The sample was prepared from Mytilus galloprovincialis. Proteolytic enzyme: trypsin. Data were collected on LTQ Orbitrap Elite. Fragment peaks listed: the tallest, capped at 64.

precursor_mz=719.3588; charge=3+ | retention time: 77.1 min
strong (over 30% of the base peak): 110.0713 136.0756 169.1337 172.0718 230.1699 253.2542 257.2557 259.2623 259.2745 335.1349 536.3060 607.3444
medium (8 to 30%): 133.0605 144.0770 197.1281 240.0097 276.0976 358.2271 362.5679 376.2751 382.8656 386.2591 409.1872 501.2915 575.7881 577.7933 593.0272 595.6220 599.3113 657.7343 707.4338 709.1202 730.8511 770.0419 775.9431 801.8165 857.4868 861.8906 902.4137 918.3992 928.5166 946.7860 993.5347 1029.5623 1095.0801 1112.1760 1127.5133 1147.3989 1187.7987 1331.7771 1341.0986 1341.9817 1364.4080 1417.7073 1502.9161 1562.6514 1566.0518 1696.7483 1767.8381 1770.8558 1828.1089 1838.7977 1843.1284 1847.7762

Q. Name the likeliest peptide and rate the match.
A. NGYAPVLDC[Carbamidomethyl]HTAHIAC[Carbamidomethyl]K[TMT6plex], probability 99%

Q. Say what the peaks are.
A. y1 (376.2751), y2 (536.3060), y3 (607.3444), y5 (857.4868), y6 (928.5166), y7 (1029.5623), b2 (172.0718), b3 (335.1349), a2 (144.0770), Imm-H (110.0713), Imm-Y (136.0756), tag ion (230.1699)

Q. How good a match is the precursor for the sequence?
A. Theoretical m/z = 719.3575, thus error = +1.9 ppm.

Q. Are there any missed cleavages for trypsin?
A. Zero missed sites.

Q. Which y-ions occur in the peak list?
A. y1, y2, y3, y5, y6 and y7.

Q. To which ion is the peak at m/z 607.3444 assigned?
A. The m/z 607.3444 peak is y3, meaning the last 3 residues (ACK), charge 1+.